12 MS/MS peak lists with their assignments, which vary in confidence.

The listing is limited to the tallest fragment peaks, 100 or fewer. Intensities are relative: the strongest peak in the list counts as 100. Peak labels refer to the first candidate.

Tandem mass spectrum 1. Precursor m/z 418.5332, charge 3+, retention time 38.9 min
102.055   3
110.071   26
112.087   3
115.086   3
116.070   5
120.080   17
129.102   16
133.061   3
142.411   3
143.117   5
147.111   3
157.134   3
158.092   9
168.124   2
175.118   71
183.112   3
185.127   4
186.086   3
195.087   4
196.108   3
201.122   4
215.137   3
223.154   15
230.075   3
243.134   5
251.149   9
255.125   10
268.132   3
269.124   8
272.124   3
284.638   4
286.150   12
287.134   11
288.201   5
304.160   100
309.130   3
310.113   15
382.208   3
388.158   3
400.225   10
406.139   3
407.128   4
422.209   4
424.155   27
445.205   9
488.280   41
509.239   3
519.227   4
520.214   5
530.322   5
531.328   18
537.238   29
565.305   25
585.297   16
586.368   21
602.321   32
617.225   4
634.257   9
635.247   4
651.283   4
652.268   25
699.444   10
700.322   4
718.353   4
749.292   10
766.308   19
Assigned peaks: y1 +R at 175.118 | y2 +E at 304.160 | y4 +AL at 488.280 | y5 +N at 602.321 | b3 +N(deam)GH at 310.113 | b4 +N at 424.155 | b5 +L at 537.238 | b5 2+ at 269.124 | b6 +D at 652.268 | b7 +N at 766.308 | y1-NH3 at 158.092 | y2-H2O at 286.150 | y2-NH3 at 287.134 | y5-NH3 at 585.297 | y6-NH3 at 700.322 | b4-NH3 at 407.128 | b5-H2O at 519.227 | b5-NH3 at 520.214 | b6-H2O at 634.257 | AL-CO internal at 157.134 | AL internal at 185.127 | NA internal at 186.086 | GH internal at 195.087 | LE-CO internal at 215.137 | DN internal at 230.075 | LE internal at 243.134 | GHN internal at 309.130 | GHNL internal at 422.209 | imm. E at 102.055 | imm. H at 110.071 | imm. R-NH3 at 112.087
Peptide call: N(deam)GHNLDNALER
Confidence in the match: 90%
Share of listed intensity explained: 67%

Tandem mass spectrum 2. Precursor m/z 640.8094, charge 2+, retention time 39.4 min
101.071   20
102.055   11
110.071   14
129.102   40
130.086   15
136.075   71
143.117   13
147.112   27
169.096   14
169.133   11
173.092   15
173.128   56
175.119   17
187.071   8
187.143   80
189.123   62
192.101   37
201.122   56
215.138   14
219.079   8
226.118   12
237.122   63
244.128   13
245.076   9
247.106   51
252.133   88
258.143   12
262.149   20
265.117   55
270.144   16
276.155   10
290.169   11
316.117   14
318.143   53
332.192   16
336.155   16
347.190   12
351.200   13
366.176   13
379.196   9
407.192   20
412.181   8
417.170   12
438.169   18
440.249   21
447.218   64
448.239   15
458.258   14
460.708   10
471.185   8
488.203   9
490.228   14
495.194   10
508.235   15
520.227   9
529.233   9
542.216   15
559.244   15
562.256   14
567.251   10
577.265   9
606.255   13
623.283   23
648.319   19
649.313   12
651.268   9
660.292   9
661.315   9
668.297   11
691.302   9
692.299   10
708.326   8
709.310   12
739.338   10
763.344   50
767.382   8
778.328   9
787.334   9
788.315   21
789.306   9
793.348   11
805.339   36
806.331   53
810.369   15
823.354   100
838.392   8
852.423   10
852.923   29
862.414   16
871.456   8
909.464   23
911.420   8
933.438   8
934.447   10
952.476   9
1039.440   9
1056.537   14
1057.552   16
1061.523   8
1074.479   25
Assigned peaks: y2 +VA at 189.123 | y3 +T at 290.169 | y5 +PA at 458.258 | b2 +YT at 265.117 | b3 +A at 336.155 | b4 +A at 407.192 | b5 +T at 508.235 | b7 +SN at 709.310 | b8 +N at 823.354 | y5-H2O at 440.249 | b2-H2O at 247.106 | b3-H2O at 318.143 | b5-H2O at 490.228 | b6-H2O at 577.265 | b7-H2O at 691.302 | b8-H2O at 805.339 | b8-NH3 at 806.331 | b11-H2O at 1074.479 | a2 at 237.122 | a4 at 379.196 | TAA-H2O internal at 226.118 | TAA internal at 244.128 | PAT-H2O internal at 252.133 | PAT internal at 270.144 | TSNN internal at 417.170 | imm. Y at 136.075
Peptide call: YTAATSNNPATVA
Confidence in the match: 99%
Share of listed intensity explained: 41%
Cleavage: one end was not made by the enzyme

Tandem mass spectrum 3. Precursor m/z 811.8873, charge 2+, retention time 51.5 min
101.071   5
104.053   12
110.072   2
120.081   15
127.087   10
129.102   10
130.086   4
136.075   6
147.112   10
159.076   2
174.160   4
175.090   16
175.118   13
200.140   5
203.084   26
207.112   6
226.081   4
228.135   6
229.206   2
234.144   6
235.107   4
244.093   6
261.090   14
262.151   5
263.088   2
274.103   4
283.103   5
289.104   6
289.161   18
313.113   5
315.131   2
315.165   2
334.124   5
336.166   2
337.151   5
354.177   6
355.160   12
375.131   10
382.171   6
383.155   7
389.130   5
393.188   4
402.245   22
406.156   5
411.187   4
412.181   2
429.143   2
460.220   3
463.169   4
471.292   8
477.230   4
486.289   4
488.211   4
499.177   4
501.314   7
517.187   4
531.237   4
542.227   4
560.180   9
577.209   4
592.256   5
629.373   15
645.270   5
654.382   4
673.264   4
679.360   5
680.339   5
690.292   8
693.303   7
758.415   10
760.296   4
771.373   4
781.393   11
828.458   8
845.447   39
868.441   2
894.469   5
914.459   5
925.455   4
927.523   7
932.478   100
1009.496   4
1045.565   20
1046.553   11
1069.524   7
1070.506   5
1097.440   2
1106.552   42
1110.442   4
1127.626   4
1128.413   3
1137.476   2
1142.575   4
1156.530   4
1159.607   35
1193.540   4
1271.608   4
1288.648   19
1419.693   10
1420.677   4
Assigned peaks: y1 +R at 175.118 | y2 +N at 289.161 | y3 +I at 402.245 | y4 +V at 501.314 | y5 +Q at 629.373 | y6 +E at 758.415 | y7 +S at 845.447 | y8 +S at 932.478 | y9 +L at 1045.565 | y10 +N at 1159.607 | y11 +E at 1288.648 | y12 +M at 1419.693 | b2 +AM at 203.084 | b3 +M at 334.124 | b4 +E at 463.169 | b5 +N at 577.209 | b6 +L at 690.292 | y8-H2O at 914.459 | y10-NH3 at 1142.575 | b5-NH3 at 560.180 | b6-NH3 at 673.264 | b7-NH3 at 760.296 | a2 at 175.090 | NL-CO internal at 200.140 | EN-H2O internal at 226.081 | NL internal at 228.135 | EN internal at 244.093 | ME internal at 261.090 | MM internal at 263.088 | NLS internal at 315.165 | MEN internal at 375.131 | imm. Q at 101.071 | imm. M at 104.053
Peptide call: AMMENLSSEQVINR via the M+1 peak
Confidence in the match: 99%
Share of listed intensity explained: 55%

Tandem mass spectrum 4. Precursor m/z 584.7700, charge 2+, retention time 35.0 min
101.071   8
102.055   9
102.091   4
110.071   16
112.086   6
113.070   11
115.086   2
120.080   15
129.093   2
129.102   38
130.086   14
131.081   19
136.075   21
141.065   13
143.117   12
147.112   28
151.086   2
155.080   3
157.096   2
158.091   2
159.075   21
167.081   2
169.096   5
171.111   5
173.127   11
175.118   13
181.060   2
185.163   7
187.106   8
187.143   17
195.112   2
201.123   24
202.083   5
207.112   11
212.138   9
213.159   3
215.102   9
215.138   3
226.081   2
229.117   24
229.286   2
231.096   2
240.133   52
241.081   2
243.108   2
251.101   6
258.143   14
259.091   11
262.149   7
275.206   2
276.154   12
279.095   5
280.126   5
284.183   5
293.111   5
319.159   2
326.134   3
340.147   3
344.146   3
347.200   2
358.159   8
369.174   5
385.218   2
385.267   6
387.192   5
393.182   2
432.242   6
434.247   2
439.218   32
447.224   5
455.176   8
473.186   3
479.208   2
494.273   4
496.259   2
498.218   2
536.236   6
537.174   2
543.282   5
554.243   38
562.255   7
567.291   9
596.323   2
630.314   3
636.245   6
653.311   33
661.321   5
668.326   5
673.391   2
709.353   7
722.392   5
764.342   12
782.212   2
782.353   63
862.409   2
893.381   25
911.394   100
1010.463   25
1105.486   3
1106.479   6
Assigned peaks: y1 +K at 147.112 | y2 +E at 276.154 | y3 +Y at 439.218 | y4 +D at 554.243 | y5 +V at 653.311 | y6 +E at 782.353 | y7 +E at 911.394 | y8 +V at 1010.463 | b2 +GT at 159.075 | b3 +V at 258.143 | b8 at 893.381 | y1-H2O at 129.102 | y1-NH3 at 130.086 | y4-H2O at 536.236 | y6-H2O at 764.342 | b2-H2O at 141.065 | b3-H2O at 240.133 | b4-H2O at 369.174 | b5-H2O at 498.218 | a2 at 131.081 | TV-CO internal at 173.127 | VD-CO internal at 187.106 | TV internal at 201.123 | VD internal at 215.102 | VE internal at 229.117 | EE-CO internal at 231.096 | EE-H2O internal at 241.081 | DY-CO internal at 251.101 | EE internal at 259.091 | DY internal at 279.095 | YE internal at 293.111 | EVD-H2O internal at 326.134 | VEE-H2O internal at 340.147 | EVD internal at 344.146 | VEE internal at 358.159 | EEVD internal at 473.186 | imm. E at 102.055 | imm. Y at 136.075
Peptide call: GTVEEVDYEK
Confidence in the match: 99%
Share of listed intensity explained: 69%
Cleavage: one end was not made by the enzyme

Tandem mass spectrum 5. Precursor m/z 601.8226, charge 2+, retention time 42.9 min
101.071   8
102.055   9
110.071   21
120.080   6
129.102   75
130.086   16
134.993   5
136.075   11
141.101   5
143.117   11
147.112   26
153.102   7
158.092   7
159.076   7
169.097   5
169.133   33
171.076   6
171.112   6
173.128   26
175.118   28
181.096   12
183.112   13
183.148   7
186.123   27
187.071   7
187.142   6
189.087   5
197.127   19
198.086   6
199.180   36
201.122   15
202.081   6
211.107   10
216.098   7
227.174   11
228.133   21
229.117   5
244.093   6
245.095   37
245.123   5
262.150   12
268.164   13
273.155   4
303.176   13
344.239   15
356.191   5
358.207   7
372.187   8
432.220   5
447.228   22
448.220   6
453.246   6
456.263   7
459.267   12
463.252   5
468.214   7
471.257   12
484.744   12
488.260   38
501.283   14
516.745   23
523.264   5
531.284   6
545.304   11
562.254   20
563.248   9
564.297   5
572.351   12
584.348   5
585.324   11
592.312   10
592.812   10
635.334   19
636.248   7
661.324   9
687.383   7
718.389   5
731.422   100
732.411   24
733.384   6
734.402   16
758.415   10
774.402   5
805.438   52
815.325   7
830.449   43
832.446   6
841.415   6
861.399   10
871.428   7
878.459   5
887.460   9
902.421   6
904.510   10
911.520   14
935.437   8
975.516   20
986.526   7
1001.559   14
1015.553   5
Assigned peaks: y1 +R at 175.118 | y2 +Q at 303.176 | y3 +E at 432.220 | y4 +I at 545.304 | y6 +VW at 830.449 | y8 +GK at 1015.553 | b2 +DA at 187.071 | b3 +G at 244.093 | b4 +K at 372.187 | b5 +V at 471.257 | y1-NH3 at 158.092 | b5-H2O at 453.246 | a2 at 159.076 | a3 at 216.098 | parent-H2O 2+ at 592.312 | parent-NH3 2+ at 592.812 | imm. Q at 101.071 | imm. E at 102.055
Peptide call: DAGKVWIEQR via the M+1 peak
Confidence in the match: 90%
Share of listed intensity explained: 15%

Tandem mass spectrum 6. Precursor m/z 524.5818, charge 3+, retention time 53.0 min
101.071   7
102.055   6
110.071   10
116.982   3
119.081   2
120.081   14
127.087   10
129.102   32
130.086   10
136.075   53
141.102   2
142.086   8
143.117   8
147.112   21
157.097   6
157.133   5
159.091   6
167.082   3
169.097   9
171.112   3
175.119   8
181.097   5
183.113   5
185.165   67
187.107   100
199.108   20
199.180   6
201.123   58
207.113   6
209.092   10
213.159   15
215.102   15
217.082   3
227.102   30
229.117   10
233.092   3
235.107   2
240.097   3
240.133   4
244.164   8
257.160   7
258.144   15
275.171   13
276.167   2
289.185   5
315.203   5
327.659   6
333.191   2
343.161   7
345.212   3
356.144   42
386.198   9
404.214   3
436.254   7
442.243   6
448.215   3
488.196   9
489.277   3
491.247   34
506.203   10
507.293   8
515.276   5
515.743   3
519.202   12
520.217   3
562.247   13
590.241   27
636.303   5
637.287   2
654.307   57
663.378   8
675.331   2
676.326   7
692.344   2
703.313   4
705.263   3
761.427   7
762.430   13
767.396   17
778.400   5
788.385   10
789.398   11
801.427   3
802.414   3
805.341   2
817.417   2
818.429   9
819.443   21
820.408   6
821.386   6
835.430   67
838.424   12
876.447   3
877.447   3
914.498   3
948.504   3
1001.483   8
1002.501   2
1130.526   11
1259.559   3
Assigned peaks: y1 +K at 147.112 | y2 +Q at 275.171 | y3 +E at 404.214 | y4 +S at 491.247 | y5 +Y at 654.307 | y5 2+ at 327.659 | y6 +I at 767.396 | y7 +A at 838.424 | y8 +Y at 1001.483 | y9 +E at 1130.526 | y10 +E at 1259.559 | b2 +DV at 215.102 | y1-H2O at 129.102 | y1-NH3 at 130.086 | y2-H2O at 257.160 | y2-NH3 at 258.144 | y3-H2O at 386.198 | y5-H2O at 636.303 | y5-NH3 at 637.287 | y7-H2O at 820.408 | a2 at 187.107 | PEE internal at 356.144 | PEEYA internal at 590.241 | imm. Q at 101.071 | imm. E at 102.055 | imm. Y at 136.075
Peptide call: DVPEEYAIYSEQK via the M+1 peak
Confidence in the match: 99%
Share of listed intensity explained: 44%

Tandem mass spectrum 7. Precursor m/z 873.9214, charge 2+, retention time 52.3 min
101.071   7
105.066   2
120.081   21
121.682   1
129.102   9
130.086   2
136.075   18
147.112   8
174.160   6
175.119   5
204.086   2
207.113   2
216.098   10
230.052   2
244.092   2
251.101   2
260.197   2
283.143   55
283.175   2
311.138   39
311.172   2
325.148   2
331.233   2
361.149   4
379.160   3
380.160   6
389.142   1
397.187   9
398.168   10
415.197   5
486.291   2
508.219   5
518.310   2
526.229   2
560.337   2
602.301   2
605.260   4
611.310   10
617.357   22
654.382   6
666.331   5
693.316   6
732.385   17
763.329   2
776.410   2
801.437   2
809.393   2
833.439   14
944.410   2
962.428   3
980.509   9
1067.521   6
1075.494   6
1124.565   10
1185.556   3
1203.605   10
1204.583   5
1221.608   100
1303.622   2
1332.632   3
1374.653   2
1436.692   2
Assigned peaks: y1 +K at 147.112 | y2 +I at 260.197 | y3 +A at 331.233 | y5 +TQ at 560.337 | y6 +G at 617.357 | y7 +N(deam) at 732.385 | y8 +T at 833.439 | y9 +F at 980.509 | y10 +S at 1067.521 | y11 +G at 1124.565 | y12 +P at 1221.608 | y12 2+ at 611.310 | y14 +SQ at 1436.692 | b2 +FY at 311.138 | b3 +S at 398.168 | b4 +Q at 526.229 | y1-H2O at 129.102 | y1-NH3 at 130.086 | y12-H2O at 1203.605 | y12-NH3 at 1204.583 | y12-H2O 2+ at 602.301 | y13-NH3 at 1332.632 | y13-H2O 2+ at 666.331 | b3-H2O at 380.160 | b4-H2O at 508.219 | b5-H2O at 605.260 | a2 at 283.143 | SQ internal at 216.098 | YS internal at 251.101 | YSQ-H2O internal at 361.149 | YSQ internal at 379.160 | imm. Q at 101.071 | imm. F at 120.081 | imm. Y at 136.075
Peptide call: FYSQPGSFTN(deam)GTQAIK
Confidence in the match: 99%
Share of listed intensity explained: 83%

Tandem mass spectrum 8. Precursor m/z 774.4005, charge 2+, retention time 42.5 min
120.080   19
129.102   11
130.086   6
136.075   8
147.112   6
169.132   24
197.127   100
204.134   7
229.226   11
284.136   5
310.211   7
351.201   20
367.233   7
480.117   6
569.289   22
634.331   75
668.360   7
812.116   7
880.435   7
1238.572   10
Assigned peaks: y1 +K at 147.112 | y2 +G at 204.134 | y3 +F at 351.201 | y5 +PW at 634.331 | y7 +M(ox)V at 880.435 | y11 at 1238.572 | b2 +(+26)-IG at 197.127 | b3 +L at 310.211 | b4 +G at 367.233 | b6 +SD at 569.289 | b7 +V at 668.360 | y1-H2O at 129.102 | y1-NH3 at 130.086 | a2 at 169.132 | PW internal at 284.136 | imm. F at 120.080
Peptide call: (+26)-IGLGSDVM(ox)VPWFGK
Confidence in the match: 90%
Share of listed intensity explained: 92%

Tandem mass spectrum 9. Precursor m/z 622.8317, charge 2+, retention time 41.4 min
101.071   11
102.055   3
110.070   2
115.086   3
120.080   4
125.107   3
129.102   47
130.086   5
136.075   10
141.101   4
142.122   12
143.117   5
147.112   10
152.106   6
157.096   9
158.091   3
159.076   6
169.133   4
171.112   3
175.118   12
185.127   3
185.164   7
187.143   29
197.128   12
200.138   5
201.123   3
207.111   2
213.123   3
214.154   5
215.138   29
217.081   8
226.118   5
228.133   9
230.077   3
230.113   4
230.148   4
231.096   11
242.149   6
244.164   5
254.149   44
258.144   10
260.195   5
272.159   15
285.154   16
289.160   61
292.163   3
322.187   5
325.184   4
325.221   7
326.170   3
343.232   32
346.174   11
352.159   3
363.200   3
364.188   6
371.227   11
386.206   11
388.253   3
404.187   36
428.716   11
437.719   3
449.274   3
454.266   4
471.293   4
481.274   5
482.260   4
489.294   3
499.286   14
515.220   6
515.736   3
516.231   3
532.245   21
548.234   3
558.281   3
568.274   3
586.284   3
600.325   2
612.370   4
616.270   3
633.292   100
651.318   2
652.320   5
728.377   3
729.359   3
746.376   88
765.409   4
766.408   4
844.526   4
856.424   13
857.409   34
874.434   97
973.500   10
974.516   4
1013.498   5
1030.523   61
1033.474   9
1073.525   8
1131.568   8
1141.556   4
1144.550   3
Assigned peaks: y1 +R at 175.118 | y3 +GG at 289.160 | y4 +N(deam) at 404.187 | y5 +Q at 532.245 | y6 +T at 633.292 | y7 +I at 746.376 | y8 +Q at 874.434 | y8 2+ at 437.719 | y9 +V at 973.500 | y10 +G at 1030.523 | y11 +T at 1131.568 | b2 +LT at 215.138 | b3 +G at 272.159 | b4 +V at 371.227 | b5 +Q at 499.286 | b6 +I at 612.370 | y1-NH3 at 158.091 | y5-NH3 at 515.220 | y6-NH3 at 616.270 | y8-H2O at 856.424 | y8-NH3 at 857.409 | y8-H2O 2+ at 428.716 | y10-NH3 at 1013.498 | b2-H2O at 197.128 | b3-H2O at 254.149 | b5-H2O at 481.274 | b5-NH3 at 482.260 | a2 at 187.143 | a3 at 244.164 | a4 at 343.232 | a5 at 471.293 | GV-CO internal at 129.102 | GV internal at 157.096 | TG internal at 159.076 | VQ-CO internal at 200.138 | QI-CO internal at 214.154 | VQ internal at 228.133 | N(deam)GG internal at 230.077 | TQ internal at 230.113 | QI internal at 242.149 | TGV internal at 258.144 | GVQ internal at 285.154 | imm. Q at 101.071
Peptide call: LTGVQITQN(deam)GGR
Confidence in the match: 99%
Share of listed intensity explained: 77%

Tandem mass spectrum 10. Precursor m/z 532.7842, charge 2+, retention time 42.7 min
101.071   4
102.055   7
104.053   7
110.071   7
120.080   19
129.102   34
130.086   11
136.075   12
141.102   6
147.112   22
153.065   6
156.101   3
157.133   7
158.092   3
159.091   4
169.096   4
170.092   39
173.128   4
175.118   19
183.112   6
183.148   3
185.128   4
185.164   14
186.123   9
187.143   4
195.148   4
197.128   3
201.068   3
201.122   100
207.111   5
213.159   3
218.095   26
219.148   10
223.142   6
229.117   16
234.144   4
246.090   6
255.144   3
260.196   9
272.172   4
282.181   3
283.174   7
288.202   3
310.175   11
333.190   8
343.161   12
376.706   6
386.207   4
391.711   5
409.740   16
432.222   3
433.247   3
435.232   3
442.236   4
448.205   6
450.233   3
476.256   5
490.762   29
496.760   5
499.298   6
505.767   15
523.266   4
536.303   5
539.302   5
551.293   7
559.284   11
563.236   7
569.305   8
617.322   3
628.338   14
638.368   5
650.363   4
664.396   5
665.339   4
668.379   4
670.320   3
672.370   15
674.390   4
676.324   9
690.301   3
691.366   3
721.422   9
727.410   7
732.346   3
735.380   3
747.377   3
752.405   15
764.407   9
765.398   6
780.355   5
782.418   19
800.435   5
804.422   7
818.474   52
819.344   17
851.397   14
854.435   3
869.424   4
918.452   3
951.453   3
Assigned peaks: y1 +K at 147.112 | y2 +I at 260.196 | y4 +FE at 536.303 | y5 +K at 664.396 | y6 +G at 721.422 | y7 +P at 818.474 | y7 2+ at 409.740 | b2 +NM at 246.090 | y1-H2O at 129.102 | y1-NH3 at 130.086 | a2 at 218.095 | PGK internal at 283.174 | GKF internal at 333.190 | PGKFE internal at 559.284 | PGKFEI internal at 672.370 | imm. E at 102.055 | imm. M at 104.053 | imm. F at 120.080
Peptide call: NMPGKFEIK via the M+1 peak
Confidence in the match: 99%
Share of listed intensity explained: 29%

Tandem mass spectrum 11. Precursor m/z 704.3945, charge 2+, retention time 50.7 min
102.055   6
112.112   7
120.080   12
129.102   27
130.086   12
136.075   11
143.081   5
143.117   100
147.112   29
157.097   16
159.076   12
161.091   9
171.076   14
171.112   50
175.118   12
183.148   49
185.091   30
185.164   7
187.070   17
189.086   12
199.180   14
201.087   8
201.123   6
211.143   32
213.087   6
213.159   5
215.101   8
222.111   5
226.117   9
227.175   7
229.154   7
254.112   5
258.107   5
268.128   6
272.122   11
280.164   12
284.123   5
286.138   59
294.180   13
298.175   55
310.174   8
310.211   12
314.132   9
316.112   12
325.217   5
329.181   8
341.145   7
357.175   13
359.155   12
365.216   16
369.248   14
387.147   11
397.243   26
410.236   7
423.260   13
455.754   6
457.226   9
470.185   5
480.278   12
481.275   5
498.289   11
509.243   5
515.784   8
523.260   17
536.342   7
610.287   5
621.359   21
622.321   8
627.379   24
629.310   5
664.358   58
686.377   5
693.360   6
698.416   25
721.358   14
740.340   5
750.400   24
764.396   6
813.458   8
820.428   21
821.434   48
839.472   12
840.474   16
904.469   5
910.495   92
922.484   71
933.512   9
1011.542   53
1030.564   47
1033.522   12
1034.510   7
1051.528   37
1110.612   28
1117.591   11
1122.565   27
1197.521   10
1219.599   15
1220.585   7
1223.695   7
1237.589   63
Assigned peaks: y1 +K at 147.112 | y6 at 627.379 | y7 +A at 698.416 | y9 +PD at 910.495 | y9 2+ at 455.754 | y10 +T at 1011.542 | y11 +V at 1110.612 | y12 +I at 1223.695 | b2 +SP at 185.091 | b3 +I at 298.175 | b4 +V at 397.243 | b5 +T at 498.289 | y1-H2O at 129.102 | y1-NH3 at 130.086 | y2-NH3 at 201.123 | b3-H2O at 280.164 | b5-H2O at 480.278 | a2 at 157.097 | a4 at 369.248 | PDA internal at 284.123 | PIV internal at 310.211 | TPD internal at 314.132 | APQI internal at 410.236 | PQIAA internal at 481.275 | PDAPQI internal at 622.321
Peptide call: SPIVTPDAPQIAAK
Confidence in the match: 99%
Share of listed intensity explained: 30%
Cleavage: one end was not made by the enzyme

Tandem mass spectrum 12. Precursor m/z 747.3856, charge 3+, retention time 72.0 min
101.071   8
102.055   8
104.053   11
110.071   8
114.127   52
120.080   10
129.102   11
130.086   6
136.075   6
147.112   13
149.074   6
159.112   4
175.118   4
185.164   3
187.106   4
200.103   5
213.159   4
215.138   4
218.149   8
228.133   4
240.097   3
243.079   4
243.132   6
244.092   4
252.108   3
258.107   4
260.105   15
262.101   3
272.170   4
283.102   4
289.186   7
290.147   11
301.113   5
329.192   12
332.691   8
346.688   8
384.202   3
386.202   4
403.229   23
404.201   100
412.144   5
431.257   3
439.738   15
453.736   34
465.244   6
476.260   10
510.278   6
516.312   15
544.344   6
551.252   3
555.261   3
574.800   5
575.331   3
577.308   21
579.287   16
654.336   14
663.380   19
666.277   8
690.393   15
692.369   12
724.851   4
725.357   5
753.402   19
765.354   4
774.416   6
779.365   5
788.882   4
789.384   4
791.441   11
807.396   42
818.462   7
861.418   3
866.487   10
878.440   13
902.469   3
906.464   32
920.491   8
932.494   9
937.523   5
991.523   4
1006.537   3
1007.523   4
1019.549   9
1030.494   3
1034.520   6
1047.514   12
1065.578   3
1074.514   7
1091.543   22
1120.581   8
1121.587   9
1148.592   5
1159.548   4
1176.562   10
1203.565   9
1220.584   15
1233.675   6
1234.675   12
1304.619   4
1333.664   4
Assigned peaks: none
Peptide call: unidentified

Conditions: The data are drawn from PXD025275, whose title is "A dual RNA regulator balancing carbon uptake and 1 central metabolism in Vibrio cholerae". Organism(s): Vibrio cholerae O1 biovar El Tor str. N16961. Anti-FLAG co-immunoprecipitation from mid-log LB cultures; SP3 cleanup, reduction, alkylation, trypsin digestion; nanoLC on Acclaim PepMap C18 (50 cm) coupled to Q Exactive Plus; Proteome Discoverer SequestHT search. Digestion enzyme: trypsin. Tandem mass spectra were obtained on Q Exactive Plus by means of HCD fragmentation.